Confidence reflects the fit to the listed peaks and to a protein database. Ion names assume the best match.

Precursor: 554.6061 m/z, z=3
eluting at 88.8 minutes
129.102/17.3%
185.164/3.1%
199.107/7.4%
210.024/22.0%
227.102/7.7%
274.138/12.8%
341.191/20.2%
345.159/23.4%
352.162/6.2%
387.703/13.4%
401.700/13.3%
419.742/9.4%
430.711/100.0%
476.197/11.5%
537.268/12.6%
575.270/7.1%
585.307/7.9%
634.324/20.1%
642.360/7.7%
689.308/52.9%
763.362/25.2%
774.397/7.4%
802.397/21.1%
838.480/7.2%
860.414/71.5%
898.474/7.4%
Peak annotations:
- 129.102: y1-H2O
- 199.107: internal PE-CO
- 227.102: internal PE
- 345.159: b7++
- 401.700: b8++
- 430.711: y7++
- 476.197: b4
- 575.270: b5
- 634.324: y5
- 689.308: b7
- 763.362: y6
- 774.397: a8
- 802.397: b8
- 860.414: y7
Proposed peptide: SHHNVGGLPEEMNLK [0.90]
Modified residues: none
Theoretical neutral mass: 1660.7991 Da
Error: -1.6 ppm
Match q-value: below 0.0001
From protein: GMP synthase [glutamine-hydrolyzing] (guaA, Q88P21)
Position in protein: 357-371
Taxon: Pseudomonas putida
Precursor neutral mass: 1660.796 Da
Stretches of unproven order: S1-N4, E11-K15

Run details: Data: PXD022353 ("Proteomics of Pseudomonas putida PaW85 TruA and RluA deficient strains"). Sample organism: Pseudomonas putida KT2440. Recorded for this sample: strain: PaW85 (KT2440 isogenic); material: whole cells; genotype: rluA deletion; medium: M9 glucose + casamino acids; time: mid-log phase. Protease used: trypsin. MS used: LTQ Orbitrap XL.